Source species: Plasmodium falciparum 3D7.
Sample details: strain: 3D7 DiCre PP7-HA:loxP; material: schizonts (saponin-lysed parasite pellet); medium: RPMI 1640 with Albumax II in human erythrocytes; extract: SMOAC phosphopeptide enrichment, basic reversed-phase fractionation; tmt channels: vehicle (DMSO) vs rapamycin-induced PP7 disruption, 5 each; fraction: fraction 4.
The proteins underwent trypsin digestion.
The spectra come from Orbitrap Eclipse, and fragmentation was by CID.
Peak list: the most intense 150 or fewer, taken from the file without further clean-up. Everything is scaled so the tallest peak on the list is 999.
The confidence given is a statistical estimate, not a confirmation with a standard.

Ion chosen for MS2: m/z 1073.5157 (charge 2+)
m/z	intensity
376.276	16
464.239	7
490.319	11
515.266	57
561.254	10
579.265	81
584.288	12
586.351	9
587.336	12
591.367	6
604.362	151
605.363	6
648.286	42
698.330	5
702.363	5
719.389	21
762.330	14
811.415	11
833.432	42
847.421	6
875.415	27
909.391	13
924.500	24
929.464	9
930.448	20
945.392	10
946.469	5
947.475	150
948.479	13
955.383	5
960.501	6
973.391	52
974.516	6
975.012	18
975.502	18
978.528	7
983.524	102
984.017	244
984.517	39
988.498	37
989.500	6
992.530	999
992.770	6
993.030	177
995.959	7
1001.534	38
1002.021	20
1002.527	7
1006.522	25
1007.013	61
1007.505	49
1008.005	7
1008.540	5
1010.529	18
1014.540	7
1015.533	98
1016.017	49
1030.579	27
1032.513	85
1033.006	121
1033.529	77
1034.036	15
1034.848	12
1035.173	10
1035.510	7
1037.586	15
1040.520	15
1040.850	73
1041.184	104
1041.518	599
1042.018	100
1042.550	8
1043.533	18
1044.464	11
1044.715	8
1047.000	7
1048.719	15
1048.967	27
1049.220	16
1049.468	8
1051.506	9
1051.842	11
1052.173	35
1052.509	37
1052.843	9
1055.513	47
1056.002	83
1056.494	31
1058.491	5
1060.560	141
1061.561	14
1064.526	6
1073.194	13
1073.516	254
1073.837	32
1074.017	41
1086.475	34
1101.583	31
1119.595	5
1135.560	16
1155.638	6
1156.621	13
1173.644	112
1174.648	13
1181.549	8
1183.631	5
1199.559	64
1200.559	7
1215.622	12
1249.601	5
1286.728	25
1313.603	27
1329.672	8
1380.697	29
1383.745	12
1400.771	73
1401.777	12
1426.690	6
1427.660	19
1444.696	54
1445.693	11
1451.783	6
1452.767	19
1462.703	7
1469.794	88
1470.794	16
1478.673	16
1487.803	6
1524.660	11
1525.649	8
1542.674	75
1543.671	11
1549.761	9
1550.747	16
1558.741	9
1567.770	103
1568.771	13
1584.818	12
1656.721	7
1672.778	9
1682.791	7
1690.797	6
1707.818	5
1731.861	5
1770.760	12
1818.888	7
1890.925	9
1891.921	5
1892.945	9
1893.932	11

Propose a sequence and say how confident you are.
[TMT6plex]-SM[Oxidation]DS[Phospho]NIIINNDNNK[TMT6plex] (99%)

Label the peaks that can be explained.
1041.518 (prec-CH4SO++); 1073.516 (prec++); 604.362 (y3+); 947.475 (y6+); 1060.560 (y7+); 1173.644 (y8+); 1567.770 (y11+); 1042.018 (prec-CH4SO++ M+1); 1469.794 (y11-H3PO4+); 579.265 (b3+); 1542.674 (b11+); 1400.771 (y10+); 1199.559 (b8+); 515.266 (b3-CH4SO+); 1444.696 (b11-H3PO4+); 973.391 (b6+); 648.286 (b4-H3PO4+); 833.432 (y5+); 1074.017 (prec++ M+1); 988.498 (b7-H3PO4+); 1086.475 (b7+); 1101.583 (b8-H3PO4+); 1313.603 (b9+); 875.415 (b6-H3PO4+); 1286.728 (y9+); 719.389 (y4+); 930.448 (y6-NH3+); 1043.533 (y7-NH3+); 1135.560 (b8-CH4SO+); 1470.794 (y11-H3PO4+ M+1); 1478.673 (b11-CH4SO+); 1550.747 (y11-NH3+); 376.276 (y1+); 1061.561 (y7+ M+1); 762.330 (b5-H3PO4+); 1174.648 (y8+ M+1); 1156.621 (y8-NH3+); 1568.771 (y11+ M+1); 948.479 (y6+ M+1); 909.391 (b6-CH4SO+); 1383.745 (y10-NH3+); 1215.622 (b9-H3PO4+); 1584.818 (y12-H3PO4+); 1401.777 (y10+ M+1); 1770.760 (b13+); 490.319 (y2+); 1524.660 (b11-H2O+); 1543.671 (b11+ M+1); 1445.693 (b11-H3PO4+ M+1); 561.254 (b3-H2O+); 945.392 (a6+); 1549.761 (y11-H2O+); 586.351 (y3-H2O+); 1672.778 (b13-H3PO4+); 929.464 (y6-H2O+); 1558.741 (b12-H3PO4+); 1042.550 (y7-H2O+); 1329.672 (b10-H3PO4+); 1181.549 (b8-H2O+); 1682.791 (y12+); 1656.721 (b12+); 464.239 (b2+); 1200.559 (b8+ M+1); 605.363 (y3+ M+1); 989.500 (b7-H3PO4+ M+1); 1155.638 (y8-H2O+); 1249.601 (b9-CH4SO+); 955.383 (b6-H2O+); 702.363 (y4-NH3+); 1731.861 (y13-H3PO4+)

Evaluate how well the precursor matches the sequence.
Computed m/z 1073.5162, giving -0.5 ppm error.

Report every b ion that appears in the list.
b2, b3, b6, b7, b8, b9, b11, b12 and b13.